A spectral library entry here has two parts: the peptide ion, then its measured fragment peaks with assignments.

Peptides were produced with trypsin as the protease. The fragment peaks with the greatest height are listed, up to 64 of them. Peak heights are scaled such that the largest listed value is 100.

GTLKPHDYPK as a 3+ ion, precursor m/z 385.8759
120.082 ... 17
129.104 ... 40 "y1-H2O"
130.086 ... 11 "y1-NH3"
131.083 ... 11 "a2"
136.073 ... 6 "imm. Y"
159.081 ... 6
177.099 ... 6
187.137 ... 6
226.155 ... 11 "y2-H2O"
244.170 ... 23 "y2"
350.147 ... 21 "int. PHD"
371.204 ... 11
407.227 ... 21 "y3"
442.739 ... 23 "y7(2+)"
443.228 ... 9
444.160 ... 10
446.237 ... 11
499.280 ... 21 "y8(2+)"
505.272 ... 9 "b9(2+)"
519.270 ... 19
522.270 ... 19
555.273 ... 6
575.298 ... 6
583.266 ... 6
641.288 ... 7
659.321 ... 9 "y5"
677.317 ... 4
702.336 ... 6
727.371 ... 4
738.364 ... 6 "y6-H2O"
749.414 ... 4 "b7"
756.354 ... 11
756.370 ... 81 "y6"
851.477 ... 4
912.464 ... 4 "b8"
999.669 ... 2
1098.590 ... 9 "y9"
1137.607 ... 69
1155.622 ... 100 "p"
Chance of being right: 0.99

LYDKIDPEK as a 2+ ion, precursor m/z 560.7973
129.101 ... 3 "y1-H2O"
136.076 ... 4 "imm. Y"
199.087 ... 3
227.096 ... 2
244.132 ... 3
249.159 ... 12 "a2"
277.152 ... 3 "b2"
342.154 ... 2
355.193 ... 2 "y3-H2O"
357.222 ... 2
373.204 ... 24 "y3"
392.186 ... 5 "b3"
394.193 ... 2
414.227 ... 2
437.259 ... 2
472.244 ... 5
488.245 ... 6 "y4"
504.264 ... 4 "y8(2+)"
520.291 ... 7
529.310 ... 5
600.299 ... 6
633.357 ... 2 "b5"
635.302 ... 6
729.407 ... 3 "y6"
731.390 ... 3
748.388 ... 17 "b6"
777.345 ... 2
778.366 ... 2
815.320 ... 2
826.431 ... 2 "y7-H2O"
844.418 ... 18
865.452 ... 7
879.420 ... 3
891.390 ... 2
893.437 ... 2
974.485 ... 4 "b8"
1007.491 ... 6 "y8"
1120.587 ... 100 "p"
Chance of being right: 0.99

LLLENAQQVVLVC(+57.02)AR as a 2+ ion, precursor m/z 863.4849
188.101 ... 6
199.176 ... 10
215.129 ... 6
216.096 ... 30
227.173 ... 23 "b2"
243.138 ... 12
246.163 ... 6
272.169 ... 6
287.165 ... 8
315.165 ... 40
340.252 ... 14
357.177 ... 8 "int. LEN"
400.250 ... 12
406.188 ... 88 "y3"
413.225 ... 8
428.220 ... 12
469.303 ... 20 "b4"
505.270 ... 22
506.257 ... 8
525.284 ... 10
541.298 ... 14
574.304 ... 12
612.329 ... 8
618.336 ... 61 "y5"
637.347 ... 20 "b6-NH3"
654.380 ... 22 "b6"
717.400 ... 68 "y6"
747.365 ... 10
750.385 ... 16
782.445 ... 14 "b7"
785.136 ... 10
816.472 ... 35 "y7"
882.469 ... 10
893.490 ... 14 "b8-NH3"
910.487 ... 14 "b8"
944.531 ... 67 "y8"
999.474 ... 18
1009.571 ... 25 "b9"
1055.603 ... 12
1072.589 ... 100 "y9"
1073.620 ... 16
1080.515 ... 37
1104.526 ... 42
1108.645 ... 26 "b10"
1137.051 ... 25
1143.616 ... 34 "y10"
1153.579 ... 8
1186.588 ... 10
1221.720 ... 10 "b11"
1240.641 ... 8 "y11-NH3"
1257.666 ... 59 "y11"
1305.684 ... 8
1320.626 ... 16
1320.792 ... 20 "b12"
1369.723 ... 11
1386.726 ... 35 "y12"
1392.602 ... 6
1397.667 ... 10
1482.676 ... 6
1499.784 ... 29 "y13"
1500.760 ... 6
1555.642 ... 8
1708.939 ... 16
2274.134 ... 18
Chance of being right: 0.99

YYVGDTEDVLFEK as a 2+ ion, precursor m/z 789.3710
120.077 ... 2
136.076 ... 14 "imm. Y"
187.109 ... 2
235.151 ... 3
258.150 ... 3 "y2-H2O"
276.154 ... 3 "y2"
283.131 ... 2
298.168 ... 2
299.139 ... 66 "a2"
320.150 ... 2
327.133 ... 55 "b2"
423.223 ... 10 "y3"
426.201 ... 11 "b3"
433.200 ... 2
483.234 ... 2
498.247 ... 3
536.307 ... 12 "y4"
572.275 ... 2
597.326 ... 2
598.251 ... 3 "b5"
617.250 ... 4
626.312 ... 10 "y11(2+)"
635.372 ... 6 "y5"
668.362 ... 2
698.303 ... 2
699.299 ... 3 "b6"
702.330 ... 3
712.311 ... 2
716.312 ... 3
718.021 ... 5
718.356 ... 5
721.347 ... 2
730.336 ... 4
739.395 ... 2
750.398 ... 6 "y6"
829.383 ... 2
830.393 ... 3
877.402 ... 3
879.434 ... 7 "y7"
909.461 ... 2
943.375 ... 2 "b8"
951.951 ... 2
976.443 ... 2
980.497 ... 15 "y8"
981.478 ... 2
1042.422 ... 2 "b9"
1095.518 ... 16 "y9"
1096.494 ... 2
1105.499 ... 2
1108.580 ... 2
1134.523 ... 3 "y10-H2O"
1152.537 ... 100 "y10"
1154.568 ... 2
1155.485 ... 3
1233.585 ... 3 "y11-H2O"
1251.601 ... 98 "y11"
1253.578 ... 3
1351.632 ... 2
1414.653 ... 5
1414.680 ... 3 "y12"
1457.671 ... 3
1559.715 ... 4
1729.773 ... 4
2152.086 ... 4
Chance of being right: 0.99

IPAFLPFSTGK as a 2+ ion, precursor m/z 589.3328
159.099 ... 3
169.099 ... 3
183.146 ... 3 "a2"
201.126 ... 3
204.131 ... 3 "y2"
211.146 ... 5 "b2"
234.138 ... 6
251.098 ... 11
279.105 ... 5
282.172 ... 7
287.138 ... 5
316.165 ... 13 "int. PAF"
392.195 ... 5
401.248 ... 8
402.268 ... 5
429.232 ... 20
434.258 ... 6
459.272 ... 8
475.224 ... 5
498.245 ... 6
521.265 ... 7 "y5-H2O"
532.793 ... 59 "y10(2+)"
549.285 ... 7
620.315 ... 14
621.345 ... 8
636.339 ... 52 "y6"
639.325 ... 9
691.363 ... 38
692.341 ... 9
744.897 ... 8
749.420 ... 20 "y7"
758.391 ... 5
769.365 ... 6
786.370 ... 5
786.375 ... 25
804.450 ... 16
823.452 ... 5
857.421 ... 38
861.482 ... 3
887.459 ... 3
894.489 ... 3
896.483 ... 36 "y8"
903.299 ... 3
932.485 ... 3
967.519 ... 33 "y9"
970.483 ... 6
1042.548 ... 3
1064.553 ... 21
1102.584 ... 3
1133.530 ... 3
1177.661 ... 100 "p"
1218.671 ... 2
1302.629 ... 2
1484.688 ... 2
1492.712 ... 2
1507.936 ... 2
1583.835 ... 2
Chance of being right: 0.99